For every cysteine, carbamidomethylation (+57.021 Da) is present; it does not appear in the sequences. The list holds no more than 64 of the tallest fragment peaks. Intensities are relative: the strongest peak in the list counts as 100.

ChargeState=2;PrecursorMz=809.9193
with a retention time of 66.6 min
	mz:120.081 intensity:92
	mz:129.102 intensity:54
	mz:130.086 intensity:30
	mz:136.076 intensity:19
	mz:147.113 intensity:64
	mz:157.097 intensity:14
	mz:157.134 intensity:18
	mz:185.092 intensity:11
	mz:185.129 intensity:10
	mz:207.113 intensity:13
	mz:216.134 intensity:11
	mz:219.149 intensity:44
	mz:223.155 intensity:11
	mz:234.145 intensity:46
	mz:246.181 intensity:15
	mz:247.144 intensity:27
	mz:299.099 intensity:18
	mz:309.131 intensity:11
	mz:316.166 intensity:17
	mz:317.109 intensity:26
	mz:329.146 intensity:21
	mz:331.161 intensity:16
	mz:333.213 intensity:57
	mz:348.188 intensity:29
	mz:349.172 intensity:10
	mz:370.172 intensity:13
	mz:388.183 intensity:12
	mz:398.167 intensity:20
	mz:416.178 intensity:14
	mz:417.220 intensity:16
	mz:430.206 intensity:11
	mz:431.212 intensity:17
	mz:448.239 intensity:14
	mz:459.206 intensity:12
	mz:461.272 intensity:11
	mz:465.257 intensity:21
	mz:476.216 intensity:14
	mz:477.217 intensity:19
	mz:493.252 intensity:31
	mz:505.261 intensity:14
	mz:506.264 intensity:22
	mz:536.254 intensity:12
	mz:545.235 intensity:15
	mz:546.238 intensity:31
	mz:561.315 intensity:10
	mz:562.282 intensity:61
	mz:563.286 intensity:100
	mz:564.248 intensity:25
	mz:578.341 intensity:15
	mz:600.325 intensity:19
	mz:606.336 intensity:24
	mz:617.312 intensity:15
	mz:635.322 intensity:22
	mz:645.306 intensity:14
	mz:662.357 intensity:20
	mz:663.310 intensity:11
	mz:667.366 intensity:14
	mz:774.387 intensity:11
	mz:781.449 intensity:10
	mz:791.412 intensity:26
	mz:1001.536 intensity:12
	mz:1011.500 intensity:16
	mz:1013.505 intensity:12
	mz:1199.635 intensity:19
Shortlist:
1. ALGNHIYNQFINSK [0.99]
Modifications: none | Calculated monoisotopic mass: 1617.8263 Da | Cleavages seen: 8 of 13 | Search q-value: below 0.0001 | Neutral mass: 1617.824 Da | Residues the ladder does not order: A1-L2, G3-H5, Y7-Q9
Fragment assignments: 120.081: immonium F | 147.113: y(1) | 129.102: y(1)-18 | 234.145: y(2) | 493.252: b(5) | 130.086: y(1)-17 | 348.188: y(3) | 606.336: b(6) | 465.257: a(5) | 136.076: immonium Y | 157.134: a(2) | 331.161: y(3)-17 | 1011.500: b(9) | 578.341: a(6) | 1013.505: y(8) | 309.131: int(GNH) | 216.134: y(2)-18 | 461.272: y(4) | 185.129: b(2)

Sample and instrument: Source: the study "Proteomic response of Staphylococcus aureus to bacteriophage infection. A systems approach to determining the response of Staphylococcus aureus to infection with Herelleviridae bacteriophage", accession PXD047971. Species: Staphylococcus aureus. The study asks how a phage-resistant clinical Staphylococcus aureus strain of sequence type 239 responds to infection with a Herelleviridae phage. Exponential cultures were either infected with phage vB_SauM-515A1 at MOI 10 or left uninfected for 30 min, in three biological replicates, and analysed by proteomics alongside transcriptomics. The protease here was trypsin. Mass spectrometer: Q Exactive HF.